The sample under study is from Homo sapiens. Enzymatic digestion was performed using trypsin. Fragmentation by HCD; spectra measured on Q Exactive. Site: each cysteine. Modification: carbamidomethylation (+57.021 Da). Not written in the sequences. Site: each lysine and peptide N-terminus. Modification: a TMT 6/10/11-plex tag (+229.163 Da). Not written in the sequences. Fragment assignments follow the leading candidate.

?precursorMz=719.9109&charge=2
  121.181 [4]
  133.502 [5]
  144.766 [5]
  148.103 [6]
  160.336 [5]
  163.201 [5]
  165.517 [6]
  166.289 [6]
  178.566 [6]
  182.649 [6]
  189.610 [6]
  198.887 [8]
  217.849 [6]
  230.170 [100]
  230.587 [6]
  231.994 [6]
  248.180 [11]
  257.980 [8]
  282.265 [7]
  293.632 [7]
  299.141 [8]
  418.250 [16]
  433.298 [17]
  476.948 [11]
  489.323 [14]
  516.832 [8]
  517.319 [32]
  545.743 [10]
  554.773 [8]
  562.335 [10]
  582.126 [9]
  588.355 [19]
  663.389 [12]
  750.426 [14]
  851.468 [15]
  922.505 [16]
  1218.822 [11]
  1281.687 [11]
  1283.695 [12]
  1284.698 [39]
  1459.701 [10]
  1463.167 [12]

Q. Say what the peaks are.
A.
433.298: y2
562.335: y3
663.389: y4
750.426: y5
851.468: y6
922.505: y7
418.250: b2
517.319: b3
588.355: b4
489.323: a3
230.170: intact tag

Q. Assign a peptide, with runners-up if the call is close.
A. TSVATSTEGK
ID confidence: 99%

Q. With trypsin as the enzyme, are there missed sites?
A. No.

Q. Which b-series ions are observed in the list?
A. b2, b3 and b4.

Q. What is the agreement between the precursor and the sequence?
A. We calculate m/z 719.9113, so the error is -0.6 ppm.